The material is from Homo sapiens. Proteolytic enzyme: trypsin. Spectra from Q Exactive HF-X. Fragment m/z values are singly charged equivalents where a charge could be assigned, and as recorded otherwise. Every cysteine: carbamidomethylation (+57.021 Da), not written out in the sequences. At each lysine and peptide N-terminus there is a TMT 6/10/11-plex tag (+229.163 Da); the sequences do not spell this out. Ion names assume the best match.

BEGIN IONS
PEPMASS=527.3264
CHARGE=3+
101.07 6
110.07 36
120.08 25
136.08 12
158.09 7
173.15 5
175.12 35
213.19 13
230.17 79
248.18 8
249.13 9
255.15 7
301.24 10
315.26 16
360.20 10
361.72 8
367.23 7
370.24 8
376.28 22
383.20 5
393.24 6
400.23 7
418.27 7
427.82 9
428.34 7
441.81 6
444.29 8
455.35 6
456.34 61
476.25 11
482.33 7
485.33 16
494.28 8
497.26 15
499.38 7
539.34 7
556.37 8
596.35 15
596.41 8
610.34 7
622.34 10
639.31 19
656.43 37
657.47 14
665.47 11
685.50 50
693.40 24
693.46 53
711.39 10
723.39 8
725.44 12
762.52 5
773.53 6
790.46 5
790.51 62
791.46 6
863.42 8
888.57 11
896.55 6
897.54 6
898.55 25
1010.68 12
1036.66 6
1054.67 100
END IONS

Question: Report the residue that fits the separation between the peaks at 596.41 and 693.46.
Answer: The spacing of 97.05 matches proline (P), whose residue mass is 97.05.

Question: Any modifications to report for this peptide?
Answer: No.

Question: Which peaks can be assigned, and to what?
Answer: 175.12 y(1), 400.23 y(4), 596.35 y(6), 693.40 y(7), 790.46 y(8), 596.41 b(3), 693.46 b(4), 790.51 b(5), 444.29 b(6)++, 158.09 y(1)-NH3, 383.20 y(4)-NH3, 482.33 b(2)-NH3, 665.47 a(4), 762.52 a(5), 230.17 intact tag

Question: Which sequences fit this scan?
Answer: RIPPPPPPVPAGR
Reliability: 0.99